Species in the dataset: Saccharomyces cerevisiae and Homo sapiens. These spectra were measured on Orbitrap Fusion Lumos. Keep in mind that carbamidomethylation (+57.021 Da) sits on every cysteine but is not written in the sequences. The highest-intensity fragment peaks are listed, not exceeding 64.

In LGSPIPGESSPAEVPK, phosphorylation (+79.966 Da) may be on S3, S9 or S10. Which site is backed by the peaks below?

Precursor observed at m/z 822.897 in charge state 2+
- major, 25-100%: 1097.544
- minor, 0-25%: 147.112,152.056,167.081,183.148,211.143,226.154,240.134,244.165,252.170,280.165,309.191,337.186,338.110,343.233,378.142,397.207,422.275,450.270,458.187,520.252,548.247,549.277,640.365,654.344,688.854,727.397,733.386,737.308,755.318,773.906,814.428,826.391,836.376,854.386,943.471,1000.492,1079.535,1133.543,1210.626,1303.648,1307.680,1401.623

ion(s): b(5) at 548.247, y(11)^2+ at 549.277 and y(11) at 1097.544 | fits: S3 | does not fit: S9. Ion evidence (b(5) at 548.247, y(11)^2+ at 549.277 and y(11) at 1097.544) fits S3, not S10. It is on S3, making the peptide LGS[Phospho]PIPGESSPAEVPK.

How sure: 0.99
Identified fragments:
ion	m/z
y(11)	1097.54
b(5)-H3PO4	450.27
a(5)	520.25
y(11)^2+	549.28
y(2)	244.17
y(14)-H3PO4^2+	688.85
b(4)-H3PO4	337.19
b(5)	548.25
p-H3PO4^2+	773.91
b(3)	338.11
y(8)	814.43
y(6)	640.37
int PI-CO	183.15
y(10)	1000.49
y(13)	1307.68
b(14)-H3PO4	1303.65
y(3)	343.23
int S[Phospho]PI	378.14
y(9)	943.47
y(12)	1210.63
y(11)-H2O	1079.54
y(7)	727.40
int PI	211.14
int PGESS	458.19
b(8)-H3PO4	733.39
b(3)-H3PO4	240.13
int IPGE	397.21
y(2)-H2O	226.15
b(14)	1401.62
y(13)^2+	654.34
y(1)	147.11